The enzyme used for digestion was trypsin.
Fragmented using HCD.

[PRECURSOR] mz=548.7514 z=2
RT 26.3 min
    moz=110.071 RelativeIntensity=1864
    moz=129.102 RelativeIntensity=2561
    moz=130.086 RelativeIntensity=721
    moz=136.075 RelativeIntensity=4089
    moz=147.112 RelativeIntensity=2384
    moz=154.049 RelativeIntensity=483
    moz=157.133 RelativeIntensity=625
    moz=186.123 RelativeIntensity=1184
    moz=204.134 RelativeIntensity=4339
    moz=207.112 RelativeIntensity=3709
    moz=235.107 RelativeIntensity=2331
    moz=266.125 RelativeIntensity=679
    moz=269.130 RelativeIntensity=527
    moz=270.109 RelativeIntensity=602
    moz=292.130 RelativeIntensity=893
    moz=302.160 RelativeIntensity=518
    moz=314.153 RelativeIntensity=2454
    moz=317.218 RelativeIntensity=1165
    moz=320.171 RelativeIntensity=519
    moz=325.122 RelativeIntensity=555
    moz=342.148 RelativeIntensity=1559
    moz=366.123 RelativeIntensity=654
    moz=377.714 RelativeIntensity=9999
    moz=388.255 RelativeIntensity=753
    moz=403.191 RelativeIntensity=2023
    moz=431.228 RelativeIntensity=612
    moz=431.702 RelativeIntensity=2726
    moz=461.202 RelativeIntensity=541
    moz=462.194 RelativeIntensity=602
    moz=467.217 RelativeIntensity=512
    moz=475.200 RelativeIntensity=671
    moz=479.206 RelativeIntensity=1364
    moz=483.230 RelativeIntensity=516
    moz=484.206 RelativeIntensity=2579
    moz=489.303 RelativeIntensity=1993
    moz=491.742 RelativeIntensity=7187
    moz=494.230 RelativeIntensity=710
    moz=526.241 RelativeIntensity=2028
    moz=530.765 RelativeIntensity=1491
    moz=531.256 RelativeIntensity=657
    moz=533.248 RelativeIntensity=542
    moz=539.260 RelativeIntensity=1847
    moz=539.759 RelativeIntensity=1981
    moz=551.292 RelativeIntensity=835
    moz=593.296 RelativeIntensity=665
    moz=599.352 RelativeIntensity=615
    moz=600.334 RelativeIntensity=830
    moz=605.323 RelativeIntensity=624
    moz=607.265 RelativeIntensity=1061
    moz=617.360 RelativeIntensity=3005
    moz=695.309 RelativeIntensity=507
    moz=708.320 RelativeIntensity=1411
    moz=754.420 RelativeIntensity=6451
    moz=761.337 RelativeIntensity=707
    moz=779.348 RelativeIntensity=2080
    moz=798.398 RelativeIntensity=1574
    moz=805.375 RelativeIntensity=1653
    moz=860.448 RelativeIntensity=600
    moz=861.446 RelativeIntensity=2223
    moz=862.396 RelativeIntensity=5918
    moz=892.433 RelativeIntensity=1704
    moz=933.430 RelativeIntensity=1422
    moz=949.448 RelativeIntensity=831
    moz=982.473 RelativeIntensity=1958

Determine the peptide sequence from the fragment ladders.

Precursor (2+) at m/z 548.7514: neutral mass 1095.488 Da.

We read the y series from the C-terminus, starting from water plus a proton (19.018):
y1 147.112: +128.094 = K
y 494.230: +347.118 = a gap that this step does not resolve
y 593.296: +99.066 = V
y 708.320: +115.024 = D
y 805.375: +97.055 = P
y 862.396: +57.021 = G
y 933.430: +71.034 = A
What is left from the last y ion to MH+: 163.07 = Y

From a start of one proton (1.007), the b ions read from the N-terminal end:
b2 235.107: +234.100 = a mass that would fit A + Y, or F + S, or H + P
b3 292.130: +57.023 = G

Partial sequence: YAGPDV(347.118 Da)K.

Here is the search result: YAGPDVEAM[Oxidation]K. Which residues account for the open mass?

EAM[Oxidation] weighs 347.115, for the gap of 347.118.
Whole peptide: calculated 1095.491 Da, measured 1095.488.

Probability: 99%
Peaks accounted for:
mz,ion
129.102,y1-H2O
130.086,y1-NH3
136.075,Imm-Y
147.112,y1
207.112,a2
235.107,b2
270.109,GPD internal
292.130,b3
403.191,y7 2+
431.702,y8 2+
467.217,y9 2+
494.230,y4
593.296,y5
708.320,y6
798.398,y8-CH4SO
805.375,y7
862.396,y8
933.430,y9
Probably co-isolated: LC[Nethylmaleimide]HQTALGK (2+, m/z 548.28): y2 204.134, y3 317.218, b2 342.148, y4 388.255, b3 479.206, y5 489.303, b4 607.265, y6 617.360, y7 754.420, b6 779.348, b7 892.433, y8 982.473